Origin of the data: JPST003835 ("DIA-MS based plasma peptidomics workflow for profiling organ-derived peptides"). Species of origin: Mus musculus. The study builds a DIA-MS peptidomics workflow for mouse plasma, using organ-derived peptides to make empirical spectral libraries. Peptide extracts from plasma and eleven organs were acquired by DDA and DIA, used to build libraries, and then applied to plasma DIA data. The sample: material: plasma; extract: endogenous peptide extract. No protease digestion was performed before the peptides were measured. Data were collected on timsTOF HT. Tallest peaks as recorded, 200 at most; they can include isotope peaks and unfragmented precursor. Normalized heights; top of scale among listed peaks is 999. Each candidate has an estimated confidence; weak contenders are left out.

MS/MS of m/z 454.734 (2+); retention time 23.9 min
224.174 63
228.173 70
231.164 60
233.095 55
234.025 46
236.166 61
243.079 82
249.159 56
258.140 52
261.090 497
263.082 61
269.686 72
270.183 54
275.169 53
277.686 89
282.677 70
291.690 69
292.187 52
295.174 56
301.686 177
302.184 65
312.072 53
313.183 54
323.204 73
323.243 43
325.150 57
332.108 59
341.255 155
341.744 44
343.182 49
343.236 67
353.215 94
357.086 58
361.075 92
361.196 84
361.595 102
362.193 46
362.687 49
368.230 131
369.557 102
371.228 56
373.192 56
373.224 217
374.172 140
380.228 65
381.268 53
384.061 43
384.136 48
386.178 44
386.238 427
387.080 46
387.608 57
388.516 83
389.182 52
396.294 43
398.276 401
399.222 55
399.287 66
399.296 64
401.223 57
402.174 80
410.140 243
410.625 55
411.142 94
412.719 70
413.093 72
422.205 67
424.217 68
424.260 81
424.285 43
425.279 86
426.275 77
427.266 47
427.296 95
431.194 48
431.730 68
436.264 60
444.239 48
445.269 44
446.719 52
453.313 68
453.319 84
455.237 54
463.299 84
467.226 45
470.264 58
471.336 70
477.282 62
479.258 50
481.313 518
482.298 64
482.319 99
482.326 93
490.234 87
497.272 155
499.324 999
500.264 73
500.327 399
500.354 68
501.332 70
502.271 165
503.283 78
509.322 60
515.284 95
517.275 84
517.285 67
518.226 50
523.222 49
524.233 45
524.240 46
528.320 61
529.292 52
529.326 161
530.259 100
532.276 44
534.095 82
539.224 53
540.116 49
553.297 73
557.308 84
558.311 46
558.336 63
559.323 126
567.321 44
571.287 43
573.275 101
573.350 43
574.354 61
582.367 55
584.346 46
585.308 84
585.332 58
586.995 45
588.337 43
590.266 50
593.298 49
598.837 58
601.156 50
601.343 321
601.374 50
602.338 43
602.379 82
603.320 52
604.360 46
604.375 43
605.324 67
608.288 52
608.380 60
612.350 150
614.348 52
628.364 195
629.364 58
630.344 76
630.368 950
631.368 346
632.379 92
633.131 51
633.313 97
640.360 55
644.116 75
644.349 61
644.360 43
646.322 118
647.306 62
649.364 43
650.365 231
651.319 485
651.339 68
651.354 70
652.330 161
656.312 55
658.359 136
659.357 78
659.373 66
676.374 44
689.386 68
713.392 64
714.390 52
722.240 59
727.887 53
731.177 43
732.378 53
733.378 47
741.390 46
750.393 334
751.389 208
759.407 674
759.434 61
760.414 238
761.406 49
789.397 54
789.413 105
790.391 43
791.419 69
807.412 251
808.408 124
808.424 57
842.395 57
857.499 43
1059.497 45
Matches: {"TGVKIMEM": "99%"}
Monoisotopic mass: 907.4507 Da
From protein: 4-trimethylaminobutyraldehyde dehydrogenase (Aldh9a1, Q9JLJ2)
Protein positions: 236-243
Organism: Mus musculus
Measured neutral mass: 907.453 Da
Fragment annotation:
mz,ion
258.140,b3
261.090,y2-H2O
341.255,int VKI
368.230,b4-H2O
373.224,int KIM
374.172,int IME
386.238,b4
398.276,int GVKI
410.140,y3
411.142,y3 iso1
481.313,b5-H2O
482.298,b5-NH3
482.319,b5-H2O iso1
499.324,b5
500.327,b5 iso1
501.332,b5 iso2
502.271,int KIME
523.222,y4
612.350,b6-H2O
630.368,b6
631.368,b6 iso1
633.313,y5-H2O
651.319,y5
732.378,y6-H2O
733.378,y6-H2O iso1
741.390,b7-H2O
750.393,y6
759.407,b7
760.414,b7 iso1
789.413,y7-H2O
807.412,y7